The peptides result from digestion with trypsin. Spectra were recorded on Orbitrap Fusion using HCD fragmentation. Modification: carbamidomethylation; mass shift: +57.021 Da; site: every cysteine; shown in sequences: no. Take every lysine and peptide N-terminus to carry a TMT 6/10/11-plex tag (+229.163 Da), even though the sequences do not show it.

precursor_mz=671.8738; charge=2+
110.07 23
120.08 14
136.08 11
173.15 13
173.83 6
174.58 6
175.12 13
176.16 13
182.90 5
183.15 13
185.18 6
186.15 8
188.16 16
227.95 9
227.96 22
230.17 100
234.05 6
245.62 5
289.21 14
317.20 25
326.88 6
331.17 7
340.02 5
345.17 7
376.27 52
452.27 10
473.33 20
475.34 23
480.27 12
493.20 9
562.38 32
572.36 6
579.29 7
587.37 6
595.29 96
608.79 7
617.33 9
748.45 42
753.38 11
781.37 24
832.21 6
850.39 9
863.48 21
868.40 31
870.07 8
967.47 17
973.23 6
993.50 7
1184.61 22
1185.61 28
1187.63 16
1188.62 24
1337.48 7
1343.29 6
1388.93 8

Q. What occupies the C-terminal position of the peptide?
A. Residue: lysine (K).

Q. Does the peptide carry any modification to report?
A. Yes: deamidation on N3.

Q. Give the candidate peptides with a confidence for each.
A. SYN[Deamidated]WSVK 0.99

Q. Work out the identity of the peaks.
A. 376.27: y1; 475.34: y2; 562.38: y3; 748.45: y4; 863.48: y5; 317.20: b1; 480.27: b2; 595.29: b3; 781.37: b4; 868.40: b5; 967.47: b6; 850.39: b5-H2O; 289.21: a1; 452.27: a2; 753.38: a4; 136.08: Y immonium; 230.17: cleaved tag

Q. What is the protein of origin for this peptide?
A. Large ribosomal subunit protein eL37A (RpL37-1, Q9VXX8), residues 46 to 52.

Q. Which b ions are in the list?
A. b1, b2, b3, b4, b5 and b6.

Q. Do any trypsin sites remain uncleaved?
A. Missed sites: 0.

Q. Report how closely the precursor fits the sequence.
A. Against the calculated m/z of 671.8740, the error is -0.3 ppm.